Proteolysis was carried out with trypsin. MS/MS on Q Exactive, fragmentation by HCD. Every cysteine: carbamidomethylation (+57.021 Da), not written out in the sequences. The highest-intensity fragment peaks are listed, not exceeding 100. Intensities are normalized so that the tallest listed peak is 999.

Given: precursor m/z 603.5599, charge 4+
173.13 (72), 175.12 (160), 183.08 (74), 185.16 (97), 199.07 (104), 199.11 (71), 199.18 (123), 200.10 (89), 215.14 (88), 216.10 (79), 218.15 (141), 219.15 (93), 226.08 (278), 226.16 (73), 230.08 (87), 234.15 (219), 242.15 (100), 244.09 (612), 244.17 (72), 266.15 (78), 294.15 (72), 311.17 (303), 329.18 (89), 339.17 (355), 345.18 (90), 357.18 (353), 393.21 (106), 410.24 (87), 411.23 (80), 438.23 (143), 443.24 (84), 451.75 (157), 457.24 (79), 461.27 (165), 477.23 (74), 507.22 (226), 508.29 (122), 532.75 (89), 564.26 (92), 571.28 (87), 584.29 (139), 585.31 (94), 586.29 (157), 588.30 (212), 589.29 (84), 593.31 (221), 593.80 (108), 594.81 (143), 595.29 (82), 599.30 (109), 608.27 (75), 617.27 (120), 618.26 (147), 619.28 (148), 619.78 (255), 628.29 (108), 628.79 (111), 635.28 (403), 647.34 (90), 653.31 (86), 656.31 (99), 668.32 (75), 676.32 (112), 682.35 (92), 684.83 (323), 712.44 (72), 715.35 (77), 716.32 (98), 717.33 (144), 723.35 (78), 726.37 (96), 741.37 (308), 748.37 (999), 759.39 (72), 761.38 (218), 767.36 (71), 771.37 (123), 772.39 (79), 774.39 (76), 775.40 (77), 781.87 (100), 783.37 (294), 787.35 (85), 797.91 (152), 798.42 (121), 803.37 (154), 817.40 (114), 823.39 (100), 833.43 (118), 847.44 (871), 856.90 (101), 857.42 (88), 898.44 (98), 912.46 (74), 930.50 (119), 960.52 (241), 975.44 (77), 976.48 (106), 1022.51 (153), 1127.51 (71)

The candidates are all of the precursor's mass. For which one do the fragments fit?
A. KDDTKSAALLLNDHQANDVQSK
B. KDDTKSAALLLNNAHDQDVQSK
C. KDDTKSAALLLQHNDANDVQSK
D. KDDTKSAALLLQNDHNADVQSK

Which one? D, KDDTKSAALLLQNDHNADVQSK. Count of matched b and y ions: 12 for A, 11 for B, 14 for C and 16 for D.

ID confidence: 99%
Annotation: 234.15 y2 +SK; 461.27 y4 +VQ; 647.34 y6 +AD; 761.38 y7 +N; 898.44 y8 +H; 1127.51 y10 +ND; 564.26 y10^2; 628.29 y11^2 +Q; 684.83 y12^2 +L; 741.37 y13^2 +L; 797.91 y14^2 +L; 833.43 y15^2 +A; 912.46 y17^2 +SA; 588.30 b5; 817.40 b8 +SAA; 930.50 b9 +L; 345.18 y3-NH3; 619.28 y11-H2O^2; 619.78 y11-NH3^2; 676.32 y12-NH3^2; 571.28 b5-NH3; 457.24 b9-NH3^2; 599.30 prec-NH3^4; 628.79 y11^2 M+1